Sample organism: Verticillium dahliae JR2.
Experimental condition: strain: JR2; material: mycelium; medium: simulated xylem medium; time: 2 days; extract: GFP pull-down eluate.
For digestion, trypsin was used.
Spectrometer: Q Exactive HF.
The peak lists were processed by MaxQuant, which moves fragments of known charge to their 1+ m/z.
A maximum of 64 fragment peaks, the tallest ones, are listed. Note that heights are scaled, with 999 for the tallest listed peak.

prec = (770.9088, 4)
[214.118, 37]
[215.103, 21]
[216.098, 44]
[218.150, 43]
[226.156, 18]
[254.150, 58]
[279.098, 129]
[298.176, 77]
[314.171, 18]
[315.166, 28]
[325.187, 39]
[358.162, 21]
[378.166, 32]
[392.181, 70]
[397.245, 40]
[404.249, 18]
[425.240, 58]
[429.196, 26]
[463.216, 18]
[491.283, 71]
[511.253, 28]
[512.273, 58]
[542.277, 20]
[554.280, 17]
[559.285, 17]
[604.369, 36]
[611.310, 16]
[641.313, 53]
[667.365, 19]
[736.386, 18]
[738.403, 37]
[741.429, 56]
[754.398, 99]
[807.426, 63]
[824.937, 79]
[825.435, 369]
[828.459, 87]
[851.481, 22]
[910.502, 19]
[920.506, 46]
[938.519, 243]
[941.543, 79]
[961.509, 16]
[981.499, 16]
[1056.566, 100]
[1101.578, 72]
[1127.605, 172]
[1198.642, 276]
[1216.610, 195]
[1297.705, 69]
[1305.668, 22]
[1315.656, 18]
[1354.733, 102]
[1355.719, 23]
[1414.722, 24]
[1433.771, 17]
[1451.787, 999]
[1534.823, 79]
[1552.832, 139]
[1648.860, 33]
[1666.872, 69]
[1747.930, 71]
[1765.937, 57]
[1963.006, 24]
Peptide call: SPLVDELALYDVVNTPGVAADLSHISSVAK
Match confidence: very high
Modified residues: none; Calculated mass: 3079.6077 Da; Mass error: -0.5 ppm; Share of listed intensity explained: 95%; Bond coverage: 25 of 29; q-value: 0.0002; Cleavage: one end was not made by the enzyme
What each peak is: 218.150 y2, 404.249 y4, 491.283 y5, 604.369 y6, 741.429 y7, 828.459 y8, 941.543 y9, 1056.566 y10, 1127.605 y11, 1198.642 y12, 1297.705 y13, 1354.733 y14, 1451.787 y15, 1552.832 y16, 1666.872 y17, 1765.937 y18, 298.176 b3, 397.245 b4, 512.273 b5, 641.313 b6, 754.398 b7, 825.435 b8, 938.519 b9, 1101.578 b10, 1216.610 b11, 1433.771 y15-H2O, 1534.823 y16-H2O, 1648.860 y17-H2O, 824.937 y17-H2O^2+, 1747.930 y18-H2O, 1963.006 y20-NH3, 736.386 b7-H2O, 807.426 b8-H2O, 920.506 b9-H2O, 214.118 int VN, 215.103 int VD, 216.098 int NT, 254.150 int PGV, 279.098 int YD, 314.171 int ELA, 315.166 int VNT, 325.187 int PGVA, 358.162 int DEL, 378.166 int YDV, 392.181 int LYD, 425.240 int PLVD, 429.196 int DELA, 463.216 int ALYD, 511.253 int PGVAAD, 554.280 int PLVDE, 667.365 int PLVDEL